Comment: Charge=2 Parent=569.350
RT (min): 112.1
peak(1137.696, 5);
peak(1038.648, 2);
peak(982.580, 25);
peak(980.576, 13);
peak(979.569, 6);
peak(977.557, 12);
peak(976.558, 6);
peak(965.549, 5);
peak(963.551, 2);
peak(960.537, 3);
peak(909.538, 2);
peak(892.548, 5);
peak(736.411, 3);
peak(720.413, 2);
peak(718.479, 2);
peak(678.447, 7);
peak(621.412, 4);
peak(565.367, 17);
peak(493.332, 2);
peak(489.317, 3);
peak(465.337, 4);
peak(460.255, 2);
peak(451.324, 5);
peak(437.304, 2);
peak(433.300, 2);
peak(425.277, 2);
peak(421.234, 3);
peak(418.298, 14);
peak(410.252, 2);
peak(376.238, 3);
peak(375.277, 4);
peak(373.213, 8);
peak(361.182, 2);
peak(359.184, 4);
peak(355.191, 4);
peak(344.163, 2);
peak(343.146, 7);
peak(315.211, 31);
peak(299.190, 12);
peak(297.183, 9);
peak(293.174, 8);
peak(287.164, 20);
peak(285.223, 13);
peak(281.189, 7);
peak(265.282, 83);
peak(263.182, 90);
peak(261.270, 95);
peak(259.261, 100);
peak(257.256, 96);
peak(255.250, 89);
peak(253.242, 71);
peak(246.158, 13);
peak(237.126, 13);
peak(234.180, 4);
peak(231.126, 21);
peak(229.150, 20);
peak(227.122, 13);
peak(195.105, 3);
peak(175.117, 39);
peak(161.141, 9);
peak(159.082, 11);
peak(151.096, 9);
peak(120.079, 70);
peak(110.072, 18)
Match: [+304.2071]-LFIVDAR
Conf.: more likely than not, 70%
Next best: none
Neutral mass: 1136.685 Da
Fragment annotation:
peak(1137.696, 5) <precursor+>;
peak(1038.648, 2) <unassigned>;
peak(982.580, 25) <unassigned>;
peak(980.576, 13) <unassigned>;
peak(979.569, 6) <unassigned>;
peak(977.557, 12) <unassigned>;
peak(976.558, 6) <unassigned>;
peak(965.549, 5) <unassigned>;
peak(963.551, 2) <unassigned>;
peak(960.537, 3) <unassigned>;
peak(909.538, 2) <unassigned>;
peak(892.548, 5) <b5+>;
peak(736.411, 3) <unassigned>;
peak(720.413, 2) <y6+>;
peak(718.479, 2) <unassigned>;
peak(678.447, 7) <b3+>;
peak(621.412, 4) <unassigned>;
peak(565.367, 17) <b2+>;
peak(493.332, 2) <unassigned>;
peak(489.317, 3) <unassigned>;
peak(465.337, 4) <unassigned>;
peak(460.255, 2) <y4+>;
peak(451.324, 5) <unassigned>;
peak(437.304, 2) <unassigned>;
peak(433.300, 2) <unassigned>;
peak(425.277, 2) <unassigned>;
peak(421.234, 3) <unassigned>;
peak(418.298, 14) <b1+>;
peak(410.252, 2) <unassigned>;
peak(376.238, 3) <unassigned>;
peak(375.277, 4) <unassigned>;
peak(373.213, 8) <unassigned>;
peak(361.182, 2) <y3+>;
peak(359.184, 4) <unassigned>;
peak(355.191, 4) <unassigned>;
peak(344.163, 2) <y3-NH3+>;
peak(343.146, 7) <unassigned>;
peak(315.211, 31) <unassigned>;
peak(299.190, 12) <unassigned>;
peak(297.183, 9) <unassigned>;
peak(293.174, 8) <unassigned>;
peak(287.164, 20) <unassigned>;
peak(285.223, 13) <unassigned>;
peak(281.189, 7) <unassigned>;
peak(265.282, 83) <unassigned>;
peak(263.182, 90) <unassigned>;
peak(261.270, 95) <unassigned>;
peak(259.261, 100) <unassigned>;
peak(257.256, 96) <unassigned>;
peak(255.250, 89) <unassigned>;
peak(253.242, 71) <unassigned>;
peak(246.158, 13) <y2+>;
peak(237.126, 13) <unassigned>;
peak(234.180, 4) <unassigned>;
peak(231.126, 21) <unassigned>;
peak(229.150, 20) <unassigned>;
peak(227.122, 13) <unassigned>;
peak(195.105, 3) <unassigned>;
peak(175.117, 39) <y1+>;
peak(161.141, 9) <unassigned>;
peak(159.082, 11) <unassigned>;
peak(151.096, 9) <unassigned>;
peak(120.079, 70) <F immonium>;
peak(110.072, 18) <unassigned>

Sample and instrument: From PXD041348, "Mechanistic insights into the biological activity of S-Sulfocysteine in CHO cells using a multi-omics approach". Species: Cricetulus griseus. Digestion protease: trypsin. The data come from timsTOF Pro.